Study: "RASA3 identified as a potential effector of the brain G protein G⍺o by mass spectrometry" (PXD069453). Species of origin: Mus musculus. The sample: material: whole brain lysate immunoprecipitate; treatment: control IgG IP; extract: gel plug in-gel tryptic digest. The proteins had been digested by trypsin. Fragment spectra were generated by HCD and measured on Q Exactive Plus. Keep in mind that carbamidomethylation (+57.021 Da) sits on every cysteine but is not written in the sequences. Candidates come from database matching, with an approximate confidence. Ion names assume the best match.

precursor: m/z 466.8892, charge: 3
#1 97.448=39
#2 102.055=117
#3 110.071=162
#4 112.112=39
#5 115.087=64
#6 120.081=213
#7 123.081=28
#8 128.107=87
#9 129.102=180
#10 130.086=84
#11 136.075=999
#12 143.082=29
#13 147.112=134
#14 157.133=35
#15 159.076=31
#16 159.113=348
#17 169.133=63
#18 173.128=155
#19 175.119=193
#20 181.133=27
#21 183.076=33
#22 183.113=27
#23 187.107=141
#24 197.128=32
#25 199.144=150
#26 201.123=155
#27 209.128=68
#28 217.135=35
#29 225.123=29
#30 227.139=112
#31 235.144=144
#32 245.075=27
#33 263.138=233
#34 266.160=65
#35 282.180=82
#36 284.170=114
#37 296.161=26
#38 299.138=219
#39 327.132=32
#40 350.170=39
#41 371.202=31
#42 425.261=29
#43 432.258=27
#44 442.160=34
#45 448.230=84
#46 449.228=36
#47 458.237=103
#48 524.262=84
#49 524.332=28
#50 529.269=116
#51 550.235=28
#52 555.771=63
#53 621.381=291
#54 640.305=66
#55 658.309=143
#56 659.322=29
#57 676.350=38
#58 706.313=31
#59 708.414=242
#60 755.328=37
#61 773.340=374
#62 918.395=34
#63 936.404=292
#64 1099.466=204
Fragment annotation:
136.08	Imm-Y
773.34	y7
159.11	int. SV-CO
936.40	y8
263.14	int. VY
299.14	int. YY-CO
1099.47	y9
129.10	y1-H2O
110.07	Imm-H
201.12	b2
173.13	a2
235.14	int. VY-CO
658.31	y6
187.11	int. SV
147.11	y1
102.06	Imm-E
529.27	y5
284.17	y2
458.24	y4
130.09	y1-NH3
282.18	b3-H2O
640.31	y6-H2O
266.16	y2-H2O
350.17	int. SVY
755.33	y7-H2O
442.16	int. YYN[+0.9840]
918.40	y8-H2O
327.13	int. YY
371.20	y3
159.08	int. AS
550.24	y9++
183.11	b2-H2O
245.08	int. N[+0.9840]E
Likeliest peptide: ISVYYN[+0.9840]EASSHK [almost certain]
Precursor error: -0.4 ppm
Matched intensity: 68%
Cleavages seen: 10 of 11
Species: Mus musculus
Measured neutral mass: 1397.646 Da
Residues whose order the peaks leave open: I1-S2